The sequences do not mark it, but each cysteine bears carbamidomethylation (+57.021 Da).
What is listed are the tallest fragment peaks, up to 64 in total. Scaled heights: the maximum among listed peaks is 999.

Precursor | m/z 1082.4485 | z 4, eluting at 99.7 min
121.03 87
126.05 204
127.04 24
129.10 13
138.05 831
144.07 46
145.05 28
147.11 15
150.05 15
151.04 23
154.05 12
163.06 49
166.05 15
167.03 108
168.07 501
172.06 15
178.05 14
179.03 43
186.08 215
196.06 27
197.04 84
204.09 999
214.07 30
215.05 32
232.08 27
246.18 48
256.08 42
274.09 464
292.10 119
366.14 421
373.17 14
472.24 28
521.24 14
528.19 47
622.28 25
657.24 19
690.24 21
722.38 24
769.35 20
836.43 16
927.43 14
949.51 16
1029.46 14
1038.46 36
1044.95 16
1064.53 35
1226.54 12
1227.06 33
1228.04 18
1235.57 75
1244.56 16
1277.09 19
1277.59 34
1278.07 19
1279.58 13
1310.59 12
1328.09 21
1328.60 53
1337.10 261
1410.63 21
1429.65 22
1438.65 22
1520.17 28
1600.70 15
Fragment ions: {"147.11": "y1", "246.18": "y2", "521.24": "y4", "622.28": "y5", "769.35": "y6", "927.43": "y8", "373.17": "b4", "472.24": "b5", "722.38": "b7", "836.43": "b8", "949.51": "b9", "1064.53": "b10", "1429.65": "b13", "1600.70": "b15", "129.10": "y1-H2O", "138.05": "HexNAc fragment", "144.07": "HexNAc fragment", "168.07": "HexNAc-2H2O", "186.08": "HexNAc-H2O", "204.09": "HexNAc", "274.09": "NeuAc-H2O", "292.10": "NeuAc", "366.14": "HexHexNAc", "528.19": "Hex2HexNAc", "657.24": "HexHexNAcNeuAc", "1235.57": "Y0(2+)", "1337.10": "Y1(2+)", "1438.65": "Y2(2+)"}
Top hit: DGSIVIHNLDYSDN(HexNAc3Hex5Fuc1NeuAc1)GTFTCDVK [fairly high]
Chemical formula: C176H276N32O91S | Calculated monoisotopic mass: 4325.7674 Da | Matched intensity: 77% | Protein: Myelin protein P0 (Mpz, P27573) | Taxon: Mus musculus | Precursor neutral mass: 4325.765 Da | Residues whose order the peaks leave open: D1-I4, I6-H7, Y11-D13, C19-D20

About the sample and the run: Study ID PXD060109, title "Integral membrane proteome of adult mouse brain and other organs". Species: Mus musculus. Sample conditions: genotype: wild type; material: skeletal muscle; extract: integral membrane fraction (carbonate-extracted); time: adult. Proteins were subjected to digestion with trypsin.